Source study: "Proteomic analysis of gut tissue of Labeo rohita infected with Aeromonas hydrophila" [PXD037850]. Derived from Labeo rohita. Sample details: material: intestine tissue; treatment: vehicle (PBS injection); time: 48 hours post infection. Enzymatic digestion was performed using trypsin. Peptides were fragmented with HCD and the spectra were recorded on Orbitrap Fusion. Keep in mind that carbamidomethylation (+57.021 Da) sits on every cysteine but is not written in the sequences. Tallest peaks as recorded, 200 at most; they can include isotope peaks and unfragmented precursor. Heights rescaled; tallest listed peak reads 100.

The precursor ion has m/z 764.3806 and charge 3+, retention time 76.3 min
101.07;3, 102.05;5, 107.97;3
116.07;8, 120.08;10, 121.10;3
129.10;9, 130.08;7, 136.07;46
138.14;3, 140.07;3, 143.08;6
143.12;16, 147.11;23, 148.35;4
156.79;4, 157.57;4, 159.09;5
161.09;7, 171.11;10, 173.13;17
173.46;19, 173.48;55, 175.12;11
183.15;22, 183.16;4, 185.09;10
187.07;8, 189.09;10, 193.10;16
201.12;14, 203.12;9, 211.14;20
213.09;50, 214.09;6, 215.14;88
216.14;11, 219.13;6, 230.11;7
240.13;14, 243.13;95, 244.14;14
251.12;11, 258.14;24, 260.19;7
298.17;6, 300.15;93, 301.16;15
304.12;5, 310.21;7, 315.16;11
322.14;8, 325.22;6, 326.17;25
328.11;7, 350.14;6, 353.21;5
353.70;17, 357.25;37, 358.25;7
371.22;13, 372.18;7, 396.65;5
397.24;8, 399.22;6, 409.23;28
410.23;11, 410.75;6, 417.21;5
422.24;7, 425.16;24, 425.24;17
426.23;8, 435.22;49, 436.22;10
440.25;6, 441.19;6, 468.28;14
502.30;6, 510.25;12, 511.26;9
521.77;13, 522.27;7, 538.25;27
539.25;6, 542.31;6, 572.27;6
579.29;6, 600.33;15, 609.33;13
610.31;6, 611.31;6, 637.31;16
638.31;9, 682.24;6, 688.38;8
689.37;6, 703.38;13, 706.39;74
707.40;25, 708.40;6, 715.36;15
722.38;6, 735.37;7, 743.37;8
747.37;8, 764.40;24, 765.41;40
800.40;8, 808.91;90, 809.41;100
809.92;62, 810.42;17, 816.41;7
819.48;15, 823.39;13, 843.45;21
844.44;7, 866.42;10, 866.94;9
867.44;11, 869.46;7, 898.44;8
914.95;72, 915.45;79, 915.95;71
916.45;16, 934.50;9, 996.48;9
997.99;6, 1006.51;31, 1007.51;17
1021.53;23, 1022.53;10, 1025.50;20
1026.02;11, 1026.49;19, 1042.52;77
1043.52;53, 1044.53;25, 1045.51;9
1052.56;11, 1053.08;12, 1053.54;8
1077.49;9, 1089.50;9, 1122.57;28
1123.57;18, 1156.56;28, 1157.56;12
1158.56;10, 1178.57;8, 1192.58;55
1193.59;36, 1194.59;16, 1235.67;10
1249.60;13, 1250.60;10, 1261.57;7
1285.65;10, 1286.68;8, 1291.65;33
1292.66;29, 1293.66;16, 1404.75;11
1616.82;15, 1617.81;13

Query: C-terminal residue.
Lysine, symbol K.

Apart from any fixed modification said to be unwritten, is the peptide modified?
No, nothing to report.

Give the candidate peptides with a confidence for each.
IEGYPDPDIVWYKDDQPIK - probable, 95%

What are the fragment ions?
101.07,immonium Q
102.05,immonium E
129.10,y1-H2O
130.08,y1-NH3
136.07,immonium Y
147.11,y1
159.09,immonium W
215.14,a2
216.14,a2 13C
243.13,b2
244.14,b2 13C
260.19,y2
300.15,b3
301.16,b3 13C
326.17,int. PDI
328.11,int. DPD
357.25,y3
358.25,y3 13C
425.16,int. PDPD
425.24,int. PDIV
441.19,int. DPDI
468.28,y4-NH3
538.25,int. PDPDI
539.25,int. PDPDI 13C
600.33,y5
611.31,int. PDIVW
637.31,int. PDPDIV
638.31,int. PDPDIV 13C
715.36,y6
800.40,y13-NH3++
808.91,y13++
809.41,y13++ 13C
809.92,y13++ 13C2
810.42,y13++ 13C3
843.45,y7
844.44,y7 13C
866.42,y14++
914.95,y15++
915.45,y15++ 13C
915.95,y15++ 13C2
916.45,y15++ 13C3
996.48,y16++
1006.51,y8
1007.51,y8 13C
1089.50,y18++
1192.58,y9
1193.59,y9 13C
1194.59,y9 13C2
1291.65,y10
1292.66,y10 13C
1293.66,y10 13C2
1404.75,y11
1616.82,y13
1617.81,y13 13C